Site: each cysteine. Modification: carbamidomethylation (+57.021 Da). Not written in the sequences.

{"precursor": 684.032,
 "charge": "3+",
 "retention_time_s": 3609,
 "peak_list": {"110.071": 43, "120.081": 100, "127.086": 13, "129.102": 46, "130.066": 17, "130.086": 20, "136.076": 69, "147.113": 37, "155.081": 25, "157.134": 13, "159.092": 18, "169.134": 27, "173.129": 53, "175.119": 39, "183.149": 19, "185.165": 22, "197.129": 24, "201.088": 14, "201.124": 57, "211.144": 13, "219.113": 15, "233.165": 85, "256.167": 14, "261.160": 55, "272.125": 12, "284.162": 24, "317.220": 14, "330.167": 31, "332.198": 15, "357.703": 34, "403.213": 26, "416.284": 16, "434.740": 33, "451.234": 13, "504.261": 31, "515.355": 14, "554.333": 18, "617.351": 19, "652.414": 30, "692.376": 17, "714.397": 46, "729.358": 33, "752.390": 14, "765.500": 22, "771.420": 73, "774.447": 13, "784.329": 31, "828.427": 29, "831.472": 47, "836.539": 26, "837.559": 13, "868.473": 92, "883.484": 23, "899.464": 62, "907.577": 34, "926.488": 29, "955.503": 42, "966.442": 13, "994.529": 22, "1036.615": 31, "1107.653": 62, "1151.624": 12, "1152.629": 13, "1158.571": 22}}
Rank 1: KDEWGLVAPVSPGPLTPMR
Estimated probability: 0.99
Other candidates: none
Mods: none
Formula: C93H148N24O26S
Monoisotopic mass: 2049.0717 Da
Share of listed intensity explained: 31%
Cleavages seen: 11 of 18
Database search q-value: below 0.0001
Source protein: Microtubule-associated protein (MAP2, A0A5F9CBQ4)
Species: Oryctolagus cuniculus
Precursor neutral mass: 2049.074 Da
Order not shown by the fragments: K1-L6, P9-V10, P17-M18
Peak identities: y8 868.473, y7 771.420, b8 899.464, y6 714.397, y9 955.503, y1 175.119, y6^2 357.703, b6 729.358, y8^2 434.740, y4 504.261, b7 828.427, y3 403.213, int PVS 284.162, y5 617.351, imm W 159.092, y11 13C 1152.629, y11 1151.624
Likely also present: HEALMSDLSAYGSSIQALR (3+, m/z 683.67): b4 451.234, y7 774.447, b7 784.329, y8 831.472, y9 994.529

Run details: Organism(s): Oryctolagus cuniculus. Protease used: trypsin. Tandem mass spectra were obtained on Orbitrap Exploris 240.